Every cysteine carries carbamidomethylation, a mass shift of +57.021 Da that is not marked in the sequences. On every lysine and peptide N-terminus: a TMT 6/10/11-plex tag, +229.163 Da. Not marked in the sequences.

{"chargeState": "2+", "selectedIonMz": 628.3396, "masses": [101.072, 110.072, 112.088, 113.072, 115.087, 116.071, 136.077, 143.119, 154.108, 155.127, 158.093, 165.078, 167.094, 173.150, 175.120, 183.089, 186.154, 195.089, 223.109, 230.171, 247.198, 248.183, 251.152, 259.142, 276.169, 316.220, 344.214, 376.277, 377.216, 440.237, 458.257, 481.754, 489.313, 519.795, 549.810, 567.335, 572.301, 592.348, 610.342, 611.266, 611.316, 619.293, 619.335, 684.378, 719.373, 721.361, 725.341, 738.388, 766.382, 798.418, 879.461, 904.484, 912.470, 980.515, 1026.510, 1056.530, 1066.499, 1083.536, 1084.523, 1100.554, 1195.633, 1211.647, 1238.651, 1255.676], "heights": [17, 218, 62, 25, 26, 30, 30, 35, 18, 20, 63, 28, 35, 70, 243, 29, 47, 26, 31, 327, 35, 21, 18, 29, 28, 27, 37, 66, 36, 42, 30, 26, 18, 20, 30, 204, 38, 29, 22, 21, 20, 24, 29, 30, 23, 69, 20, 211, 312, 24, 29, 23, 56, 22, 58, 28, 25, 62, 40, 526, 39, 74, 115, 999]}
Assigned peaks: 110.07 = imm. H, 112.09 = imm. R-NH3, 158.09 = y1-NH3, 175.12 = y1, 230.17 = whole tag, 259.14 = y2-NH3, 276.17 = y2, 316.22 = a1, 344.21 = b1, 377.22 = y3, 440.24 = b6++, 458.26 = b2, 481.75 = b7-H2O++, 572.30 = b3, 611.32 = b4-H2O, 619.34 = parent-H2O++, 684.38 = y6, 738.39 = a5, 766.38 = b5, 798.42 = y7, 879.46 = b6, 912.47 = y8, 980.52 = b7, 1255.68 = parent
Top hit: NNNGHITTR
P(correct): 0.99
PTMs: only the fixed ones
Mass error: +1.2 ppm
Protein match: Large ribosomal subunit protein uL2 (rplB, Q0K622)
Order taken from the database: G4-H5

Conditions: The sample comes from Cupriavidus necator H16. Digestion was done with trypsin. Analysis was carried out on Q Exactive. These are deconvoluted peaks, so an ion of higher charge, the precursor included, can appear at its 1+ m/z.